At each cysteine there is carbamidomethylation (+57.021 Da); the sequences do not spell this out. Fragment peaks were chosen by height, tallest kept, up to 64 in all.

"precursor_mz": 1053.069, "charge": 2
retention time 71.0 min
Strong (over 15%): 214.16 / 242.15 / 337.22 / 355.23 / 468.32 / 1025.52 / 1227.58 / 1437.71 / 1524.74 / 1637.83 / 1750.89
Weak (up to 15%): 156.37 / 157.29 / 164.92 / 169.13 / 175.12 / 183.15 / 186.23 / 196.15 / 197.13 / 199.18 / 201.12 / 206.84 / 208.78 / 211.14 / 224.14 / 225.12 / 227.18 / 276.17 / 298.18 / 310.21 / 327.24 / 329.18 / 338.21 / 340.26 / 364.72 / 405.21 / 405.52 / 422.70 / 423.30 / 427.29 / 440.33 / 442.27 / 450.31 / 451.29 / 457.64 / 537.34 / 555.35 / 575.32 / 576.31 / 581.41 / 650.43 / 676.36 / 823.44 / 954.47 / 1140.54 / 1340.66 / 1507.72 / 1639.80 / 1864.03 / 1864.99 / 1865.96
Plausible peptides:
1. QIIILSPISDAMFTGLETR [0.99]
Molecular formula: C94H157N23O29S | Bond coverage: 16 of 18 | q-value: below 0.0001 | Measured neutral mass: 2104.123 Da
Fragment annotation:
175.12: y1
199.18: int. II-CO
201.12: int. LS
214.16: a2
224.14: b2-H2O
225.12: b2-NH3
227.18: int. II
242.15: b2
276.17: y2
298.18: int. LSP
327.24: a3
337.22: b3-H2O
338.21: b3-NH3
340.26: int. III
355.23: b3
405.21: y3
427.29: int. IILS
440.33: a4
450.31: b4-H2O
451.29: b4-NH3
468.32: b4
575.32: y5
581.41: b5
650.43: b6-H2O
676.36: y6
823.44: y7
954.47: y8
1025.52: y9
1140.54: y10
1227.58: y11
1340.66: y12
1437.71: y13
1507.72: y14-NH3
1524.74: y14
1637.83: y15
1750.89: y16

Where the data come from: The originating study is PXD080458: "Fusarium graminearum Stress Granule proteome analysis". Biological source: Fusarium graminearum. Conditions of this sample: extract: stress granule-enriched fraction. Proteolytic enzyme: trypsin. The experiment used Q Exactive as its mass spectrometer.